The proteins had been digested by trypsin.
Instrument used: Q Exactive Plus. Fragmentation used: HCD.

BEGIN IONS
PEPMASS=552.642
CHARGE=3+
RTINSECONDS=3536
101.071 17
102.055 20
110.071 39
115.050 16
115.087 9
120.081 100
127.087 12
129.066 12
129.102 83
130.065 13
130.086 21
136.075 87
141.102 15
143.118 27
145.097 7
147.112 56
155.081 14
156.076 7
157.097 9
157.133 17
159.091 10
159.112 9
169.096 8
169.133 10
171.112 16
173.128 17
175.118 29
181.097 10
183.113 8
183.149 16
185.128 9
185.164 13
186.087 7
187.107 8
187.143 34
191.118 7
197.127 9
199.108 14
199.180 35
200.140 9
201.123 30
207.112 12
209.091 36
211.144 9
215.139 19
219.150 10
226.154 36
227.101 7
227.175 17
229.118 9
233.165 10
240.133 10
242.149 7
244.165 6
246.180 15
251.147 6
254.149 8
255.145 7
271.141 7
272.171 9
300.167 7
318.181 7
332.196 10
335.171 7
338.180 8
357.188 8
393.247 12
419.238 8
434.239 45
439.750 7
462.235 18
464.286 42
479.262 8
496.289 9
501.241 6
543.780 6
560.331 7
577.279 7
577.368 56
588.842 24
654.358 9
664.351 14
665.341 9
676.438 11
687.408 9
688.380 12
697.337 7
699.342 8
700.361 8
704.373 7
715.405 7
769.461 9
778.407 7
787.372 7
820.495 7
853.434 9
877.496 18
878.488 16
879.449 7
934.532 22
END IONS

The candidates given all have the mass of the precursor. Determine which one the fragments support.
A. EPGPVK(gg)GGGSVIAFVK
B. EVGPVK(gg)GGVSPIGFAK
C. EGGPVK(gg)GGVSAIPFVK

A
In terms of matched b and y ions, the counts are 12 for A, 3 for B and 4 for C.

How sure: 0.99
Fragment annotation: y1 = 147.112 | y2 = 246.180 | y3 = 393.247 | y3(2+) = 197.127 | y4 = 464.286 | y5 = 577.368 | y6 = 676.438 | y8 = 820.495 | y10 = 934.532 | y11(2+) = 588.842 | y14(2+) = 715.405 | b2 = 227.101 | y1-H2O = 129.102 | y1-NH3 = 130.086 | b2-H2O = 209.091 | b5-H2O = 462.235 | b6-H2O = 704.373 | a1 = 102.055 | a2 = 199.108 | GPV internal = 254.149 | AFV internal = 318.181 | IAF internal = 332.196 | K(gg)GG internal = 357.188 | GPVK(gg) internal = 496.289 | F immonium = 120.081